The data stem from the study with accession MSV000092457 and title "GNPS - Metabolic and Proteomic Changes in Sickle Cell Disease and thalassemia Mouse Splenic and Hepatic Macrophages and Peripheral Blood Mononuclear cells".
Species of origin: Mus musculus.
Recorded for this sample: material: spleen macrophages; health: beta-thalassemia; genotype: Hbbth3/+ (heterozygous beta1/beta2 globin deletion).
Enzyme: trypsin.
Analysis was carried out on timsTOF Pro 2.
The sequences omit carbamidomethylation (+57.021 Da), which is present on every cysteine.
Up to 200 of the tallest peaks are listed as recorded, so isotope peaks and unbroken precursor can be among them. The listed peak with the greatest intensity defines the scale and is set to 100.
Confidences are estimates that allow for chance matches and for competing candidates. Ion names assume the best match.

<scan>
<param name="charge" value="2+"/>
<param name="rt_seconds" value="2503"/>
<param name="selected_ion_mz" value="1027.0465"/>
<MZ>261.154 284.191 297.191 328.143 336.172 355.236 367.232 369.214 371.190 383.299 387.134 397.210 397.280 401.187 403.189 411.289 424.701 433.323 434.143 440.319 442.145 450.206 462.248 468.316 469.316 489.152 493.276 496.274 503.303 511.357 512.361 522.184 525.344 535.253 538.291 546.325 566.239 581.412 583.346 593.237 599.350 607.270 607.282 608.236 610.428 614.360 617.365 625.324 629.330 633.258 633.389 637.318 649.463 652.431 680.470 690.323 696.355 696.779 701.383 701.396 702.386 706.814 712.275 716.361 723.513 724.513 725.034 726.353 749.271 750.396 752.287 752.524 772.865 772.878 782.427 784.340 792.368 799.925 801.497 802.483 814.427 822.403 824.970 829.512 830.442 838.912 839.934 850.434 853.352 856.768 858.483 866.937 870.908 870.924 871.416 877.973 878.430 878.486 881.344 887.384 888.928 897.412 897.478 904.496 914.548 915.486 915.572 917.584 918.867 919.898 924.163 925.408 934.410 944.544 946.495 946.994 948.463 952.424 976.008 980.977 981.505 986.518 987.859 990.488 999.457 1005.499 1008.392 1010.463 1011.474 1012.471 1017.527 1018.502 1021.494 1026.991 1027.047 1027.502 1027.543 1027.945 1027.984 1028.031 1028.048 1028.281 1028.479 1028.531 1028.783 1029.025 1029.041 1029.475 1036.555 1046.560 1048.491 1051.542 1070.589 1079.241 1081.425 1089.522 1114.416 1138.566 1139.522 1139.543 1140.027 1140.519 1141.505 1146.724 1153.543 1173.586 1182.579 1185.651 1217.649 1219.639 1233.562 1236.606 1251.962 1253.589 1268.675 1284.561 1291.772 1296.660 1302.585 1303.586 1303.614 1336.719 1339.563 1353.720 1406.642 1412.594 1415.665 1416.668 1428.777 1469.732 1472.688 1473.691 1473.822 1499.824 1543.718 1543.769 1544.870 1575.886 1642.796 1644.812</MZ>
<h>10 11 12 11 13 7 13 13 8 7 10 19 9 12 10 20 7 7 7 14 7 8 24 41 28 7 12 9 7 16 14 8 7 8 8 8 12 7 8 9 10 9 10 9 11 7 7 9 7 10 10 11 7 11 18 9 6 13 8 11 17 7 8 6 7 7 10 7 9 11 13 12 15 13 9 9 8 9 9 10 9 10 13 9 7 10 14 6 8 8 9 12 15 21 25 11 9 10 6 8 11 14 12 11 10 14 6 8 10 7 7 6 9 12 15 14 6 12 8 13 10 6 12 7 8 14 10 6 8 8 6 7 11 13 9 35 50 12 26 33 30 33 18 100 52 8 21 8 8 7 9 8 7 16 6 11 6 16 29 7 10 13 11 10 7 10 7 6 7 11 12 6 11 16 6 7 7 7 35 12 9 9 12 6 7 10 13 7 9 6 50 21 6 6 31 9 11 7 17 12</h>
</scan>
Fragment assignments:
383.299  a4
411.289  b4
462.248  y4
581.412  b6
625.324  y5
878.430  y15 2+
1010.463  y8
1027.047  parent 2+
1139.522  y9
1140.519  y9 13C
1284.561  y10-H2O
1302.585  y10
1303.586  y10 13C
1415.665  y11
1416.668  y11 13C
1428.777  b13
1472.688  y12
1473.691  y12 13C
1543.718  y13
1642.796  y14
Shortlist: {"LLAIVAGLYEQEQYSDLK": "99%"}
Elemental formula: C94H149N21O30 | Matched intensity: 14% | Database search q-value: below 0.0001 | From protein: Rabankyrin-5 (Ankfy1, Q810B6) | Taxon: Mus musculus | Precursor neutral mass: 2052.078 Da | Stretches of unproven order: L1-A3, Q11-Q13, S15-K18